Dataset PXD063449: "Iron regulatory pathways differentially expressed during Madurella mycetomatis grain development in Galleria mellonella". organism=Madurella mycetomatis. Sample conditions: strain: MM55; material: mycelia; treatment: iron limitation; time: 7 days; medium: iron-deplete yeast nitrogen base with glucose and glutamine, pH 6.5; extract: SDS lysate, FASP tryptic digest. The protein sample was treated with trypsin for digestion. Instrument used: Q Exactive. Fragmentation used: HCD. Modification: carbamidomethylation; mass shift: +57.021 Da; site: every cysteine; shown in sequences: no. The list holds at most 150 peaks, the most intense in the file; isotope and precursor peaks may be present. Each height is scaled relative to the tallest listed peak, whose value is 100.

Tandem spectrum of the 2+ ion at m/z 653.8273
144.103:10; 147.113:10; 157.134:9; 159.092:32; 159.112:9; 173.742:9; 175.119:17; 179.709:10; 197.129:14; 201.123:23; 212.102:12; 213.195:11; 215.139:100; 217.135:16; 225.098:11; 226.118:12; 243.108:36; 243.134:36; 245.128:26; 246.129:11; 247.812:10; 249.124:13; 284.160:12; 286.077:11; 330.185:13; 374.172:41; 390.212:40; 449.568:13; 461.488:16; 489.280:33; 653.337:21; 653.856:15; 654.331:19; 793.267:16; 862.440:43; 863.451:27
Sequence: EIMAPFEVGWK, probability 0.99
PTMs: none
Calculated mass: 1305.6427 Da
Error: -2.1 ppm
Protein: Phenol 2-monooxygenase (MMYC01_205032, A0A175W2Y1)
Location: 262-272
Residues whose order the peaks leave open: E1-I2, P5-E7, G9-W10
Ions assigned: 147.113 y1 | 159.092 immonium W | 215.139 a2 | 217.135 internal-IM-CO | 243.134 b2 | 245.128 internal-IM | 374.172 b3 | 390.212 y3 | 489.280 y4 | 862.440 y7